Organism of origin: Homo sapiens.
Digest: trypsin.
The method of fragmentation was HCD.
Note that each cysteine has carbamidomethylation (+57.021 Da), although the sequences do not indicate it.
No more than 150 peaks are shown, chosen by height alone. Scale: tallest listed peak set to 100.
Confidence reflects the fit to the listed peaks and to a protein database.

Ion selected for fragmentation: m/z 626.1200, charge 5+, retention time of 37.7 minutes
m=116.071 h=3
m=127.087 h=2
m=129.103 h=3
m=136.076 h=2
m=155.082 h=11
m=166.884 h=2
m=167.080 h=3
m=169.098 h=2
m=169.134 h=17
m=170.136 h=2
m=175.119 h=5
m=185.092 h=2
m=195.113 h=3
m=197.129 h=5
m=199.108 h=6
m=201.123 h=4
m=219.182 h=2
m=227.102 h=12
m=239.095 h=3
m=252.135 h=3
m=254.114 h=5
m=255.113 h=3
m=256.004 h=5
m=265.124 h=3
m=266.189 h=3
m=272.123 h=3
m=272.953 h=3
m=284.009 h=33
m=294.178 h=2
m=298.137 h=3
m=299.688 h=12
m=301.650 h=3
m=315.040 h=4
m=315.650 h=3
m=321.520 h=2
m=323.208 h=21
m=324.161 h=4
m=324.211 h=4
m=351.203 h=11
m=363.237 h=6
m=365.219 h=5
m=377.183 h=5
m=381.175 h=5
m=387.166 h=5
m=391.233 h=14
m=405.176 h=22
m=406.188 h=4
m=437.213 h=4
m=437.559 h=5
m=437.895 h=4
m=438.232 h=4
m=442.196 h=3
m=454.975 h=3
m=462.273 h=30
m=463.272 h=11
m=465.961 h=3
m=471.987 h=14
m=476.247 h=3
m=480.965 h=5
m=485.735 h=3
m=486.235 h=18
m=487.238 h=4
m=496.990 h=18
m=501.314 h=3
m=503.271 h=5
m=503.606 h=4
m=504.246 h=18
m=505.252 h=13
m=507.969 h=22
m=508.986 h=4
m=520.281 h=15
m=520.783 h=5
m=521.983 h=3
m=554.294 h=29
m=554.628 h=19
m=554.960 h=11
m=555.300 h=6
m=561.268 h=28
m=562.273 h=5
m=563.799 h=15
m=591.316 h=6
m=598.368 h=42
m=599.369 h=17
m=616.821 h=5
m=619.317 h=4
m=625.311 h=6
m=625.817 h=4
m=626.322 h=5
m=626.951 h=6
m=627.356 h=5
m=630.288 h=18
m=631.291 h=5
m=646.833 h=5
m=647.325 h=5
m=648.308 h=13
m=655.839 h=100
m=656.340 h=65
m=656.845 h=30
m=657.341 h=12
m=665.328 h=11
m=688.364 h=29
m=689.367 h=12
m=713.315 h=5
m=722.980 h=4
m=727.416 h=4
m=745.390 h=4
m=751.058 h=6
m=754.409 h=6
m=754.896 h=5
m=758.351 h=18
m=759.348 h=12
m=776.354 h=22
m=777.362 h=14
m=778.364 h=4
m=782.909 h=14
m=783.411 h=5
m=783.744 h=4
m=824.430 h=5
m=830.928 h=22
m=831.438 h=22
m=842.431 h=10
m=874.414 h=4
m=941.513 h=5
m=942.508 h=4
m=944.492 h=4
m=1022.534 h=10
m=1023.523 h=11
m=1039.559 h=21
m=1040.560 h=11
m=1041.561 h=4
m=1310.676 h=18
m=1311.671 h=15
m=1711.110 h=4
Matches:
1. [Carbamyl]-YGGSVGSQPPPVAPEPGPVPSSPSQEPPTKR | 90%
Modified residues: carbamylation on the N-terminus
Mass error: +7.0 ppm
Intensity explained: 48%
Backbone bonds with an ion: 9 of 30
Observed mass: 3125.564 Da
Stretches of unproven order: Y1-P9, P10-E15, P16-V19, P20-S21, P23-Q25, P28-K30
Fragment matches: imm Y at 136.076, y1 at 175.119, PGP internal at 252.135, PSS-H2O internal at 254.114, PSS internal at 272.123, y5²⁺ at 299.688, PGPV internal at 351.203, PPVA internal at 365.219, PEPG internal at 381.175, PPPV internal at 391.233, y12³⁺ at 437.559, y12³⁺ isotope at 437.895, y12³⁺ 2nd isotope at 438.232, PSQE internal at 442.196, PPPVA internal at 462.273, PPPVA internal isotope at 463.272, y4 at 501.314, y9²⁺ at 520.281, y9²⁺ isotope at 520.783, y16³⁺ at 554.294, y16³⁺ isotope at 554.628, y16³⁺ 2nd isotope at 554.960, y10²⁺ at 563.799, PPVAPE internal at 591.316, y5 at 598.368, y5 isotope at 599.369, y12-H2O²⁺ at 646.833, y12-NH3²⁺ at 647.325, y12²⁺ at 655.839, y12²⁺ isotope at 656.340, y12²⁺ 2nd isotope at 656.845, y12²⁺ 3rd isotope at 657.341, y6 at 727.416, y14-NH3²⁺ at 745.390, y22³⁺ at 751.058, y16²⁺ at 830.928, y16²⁺ isotope at 831.438, y9-NH3 at 1022.534, y9 at 1039.559, y9 isotope at 1040.560, y9 2nd isotope at 1041.561, y12 at 1310.676, y12 isotope at 1311.671